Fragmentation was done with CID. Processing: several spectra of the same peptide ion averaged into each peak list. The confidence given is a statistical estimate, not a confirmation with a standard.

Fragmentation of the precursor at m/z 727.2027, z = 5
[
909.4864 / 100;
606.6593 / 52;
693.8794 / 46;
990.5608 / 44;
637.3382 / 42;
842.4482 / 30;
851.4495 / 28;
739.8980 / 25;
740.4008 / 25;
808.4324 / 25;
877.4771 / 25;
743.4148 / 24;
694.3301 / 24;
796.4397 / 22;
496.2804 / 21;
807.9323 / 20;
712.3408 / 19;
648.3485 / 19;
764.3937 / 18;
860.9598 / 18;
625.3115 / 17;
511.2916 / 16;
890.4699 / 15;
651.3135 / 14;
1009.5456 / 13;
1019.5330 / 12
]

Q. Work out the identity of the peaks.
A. 511.2916: y5; 648.3485: y6; 890.4699: y8; 739.8980: y13++; 796.4397: y14++; 860.9598: y15++; 909.4864: y16++; 606.6593: y16+++; 1009.5456: y18++; 651.3135: b6; 764.3937: b7; 877.4771: b8; 990.5608: b9; 637.3382: b12++; 693.8794: b13++; 743.4148: b14++; 807.9323: b15++; 851.4495: b16++; 842.4482: b16-H2O++; 625.3115: internal PEGLVE; 740.4008: y13++ isotope; 808.4324: b15++ isotope

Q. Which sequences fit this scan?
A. DKNHGVILIPEGLVESIPELYALLQEIHGLHGK, firm